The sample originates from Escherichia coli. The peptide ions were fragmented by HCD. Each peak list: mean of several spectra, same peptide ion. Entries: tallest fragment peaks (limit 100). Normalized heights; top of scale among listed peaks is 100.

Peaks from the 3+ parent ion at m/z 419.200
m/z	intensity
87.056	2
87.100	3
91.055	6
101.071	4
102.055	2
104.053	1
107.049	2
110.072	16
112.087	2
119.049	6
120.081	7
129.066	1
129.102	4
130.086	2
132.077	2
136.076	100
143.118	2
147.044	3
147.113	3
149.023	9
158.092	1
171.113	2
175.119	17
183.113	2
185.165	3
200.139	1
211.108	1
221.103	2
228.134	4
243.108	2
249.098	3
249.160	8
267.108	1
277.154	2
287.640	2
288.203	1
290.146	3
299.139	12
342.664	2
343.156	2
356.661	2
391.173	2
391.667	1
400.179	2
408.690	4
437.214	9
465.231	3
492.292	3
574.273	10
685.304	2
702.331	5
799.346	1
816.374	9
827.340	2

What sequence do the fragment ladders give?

The neutral mass is 1254.578 Da for the 3+ precursor at m/z 419.200.

Start at 19.018 (water plus a proton) and follow the y series from the C-terminus:
y1 175.119: +156.101 = R
y2 290.146: +115.027 = D
y3 437.214: +147.068 = F
y4 574.273: +137.059 = H
y5 702.331: +128.058 = Q
y6 816.374: +114.043 = N
The last y ion falls 439.21 short of MH+, which corresponds to a stretch that the mass alone does not identify

These singly charged ions give only part of the sequence: [439.21 Da]NQHFDR.

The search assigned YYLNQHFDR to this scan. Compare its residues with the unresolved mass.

- YYL: calculated 439.211, observed 439.21
The peptide's calculated mass is 1254.578 Da.

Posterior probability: 0.99
Identified fragments: 175.119 y1, 290.146 y2, 437.214 y3, 574.273 y4, 287.640 y4++, 702.331 y5, 816.374 y6, 408.690 y6++, 465.231 y7++, 158.092 y1-NH3, 685.304 y5-NH3, 342.664 y5-H2O++, 343.156 y5-NH3++, 799.346 y6-NH3, 400.179 y6-NH3++, 299.139 a2, 200.139 int. LN-CO, 228.134 int. LN, 243.108 int. NQ, 249.160 int. YL-CO, 277.154 int. YL, 87.056 Imm-N, 101.071 Imm-Q, 110.072 Imm-H, 112.087 Imm-R-NH3, 120.081 Imm-F, 136.076 Imm-Y